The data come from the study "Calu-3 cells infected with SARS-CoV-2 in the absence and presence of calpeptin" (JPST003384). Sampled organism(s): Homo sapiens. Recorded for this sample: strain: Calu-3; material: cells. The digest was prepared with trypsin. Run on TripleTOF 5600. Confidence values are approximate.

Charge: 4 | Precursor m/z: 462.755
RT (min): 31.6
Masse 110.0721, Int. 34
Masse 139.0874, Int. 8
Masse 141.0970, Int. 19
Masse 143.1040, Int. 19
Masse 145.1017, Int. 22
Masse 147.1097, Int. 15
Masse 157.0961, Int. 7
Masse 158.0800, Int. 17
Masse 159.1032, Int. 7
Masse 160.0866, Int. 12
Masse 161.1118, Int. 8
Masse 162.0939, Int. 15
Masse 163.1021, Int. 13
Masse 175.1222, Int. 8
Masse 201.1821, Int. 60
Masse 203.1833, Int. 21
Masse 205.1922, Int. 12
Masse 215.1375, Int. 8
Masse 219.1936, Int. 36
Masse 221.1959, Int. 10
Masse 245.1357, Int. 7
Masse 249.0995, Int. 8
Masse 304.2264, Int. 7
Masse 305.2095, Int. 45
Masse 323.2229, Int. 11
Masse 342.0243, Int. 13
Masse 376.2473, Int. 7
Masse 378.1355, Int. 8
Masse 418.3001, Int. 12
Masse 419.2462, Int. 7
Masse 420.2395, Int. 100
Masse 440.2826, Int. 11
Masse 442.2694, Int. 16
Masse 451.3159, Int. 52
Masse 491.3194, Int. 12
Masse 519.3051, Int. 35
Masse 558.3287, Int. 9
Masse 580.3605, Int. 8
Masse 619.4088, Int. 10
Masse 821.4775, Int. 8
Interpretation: (+304.21)-DVIEEHGPSEK(+304.21) (0.99)
Molecular formula: C66[13C]14H130N20[15N]2O27
Calculated monoisotopic mass: 1846.9886 Da
Intensity explained: 34%
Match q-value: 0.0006
Protein's organism: Homo sapiens
Observed mass: 1846.991 Da
Order not fixed by the main ion series: I3-H6, G7-S9
Peak annotations: 110.0721 (imm. H), 420.2395 (b1), 451.3159 (y1), 491.3194 (a2), 519.3051 (b2), 580.3605 (y2), 821.4775 (y5)